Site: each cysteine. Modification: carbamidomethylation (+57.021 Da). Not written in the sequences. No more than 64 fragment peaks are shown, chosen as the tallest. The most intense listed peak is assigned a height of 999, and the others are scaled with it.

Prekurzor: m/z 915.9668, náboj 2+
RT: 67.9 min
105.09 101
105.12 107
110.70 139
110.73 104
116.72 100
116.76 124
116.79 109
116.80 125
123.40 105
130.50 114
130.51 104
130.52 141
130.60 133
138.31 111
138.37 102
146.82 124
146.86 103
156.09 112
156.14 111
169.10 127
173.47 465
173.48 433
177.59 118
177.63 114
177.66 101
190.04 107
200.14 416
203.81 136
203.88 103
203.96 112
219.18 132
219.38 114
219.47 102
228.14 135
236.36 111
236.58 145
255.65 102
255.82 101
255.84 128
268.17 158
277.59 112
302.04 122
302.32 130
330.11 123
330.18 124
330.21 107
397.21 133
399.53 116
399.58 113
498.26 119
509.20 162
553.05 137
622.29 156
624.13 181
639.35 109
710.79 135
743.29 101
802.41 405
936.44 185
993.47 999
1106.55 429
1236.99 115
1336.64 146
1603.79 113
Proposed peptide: NLPAVETLGGASVICSDK (confidence 90%)
Mods: only the fixed ones
Theoretical neutral mass: 1829.9193 Da
Mass error: -0.1 ppm
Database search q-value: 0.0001
Measured neutral mass: 1829.919 Da
Assignments: 509.20 y4, 622.29 y5, 936.44 y9, 993.47 y10, 1106.55 y11, 1336.64 y13, 1603.79 y16, 802.41 y16^2, 228.14 b2, 200.14 a2, 268.17 internal PAV, 397.21 internal PAVE, 498.26 internal PAVET

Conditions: Sample species: Nitratidesulfovibrio vulgaris str. Hildenborough. Peptides were produced with trypsin as the protease. Instrument: Orbitrap Fusion; fragmentation: HCD.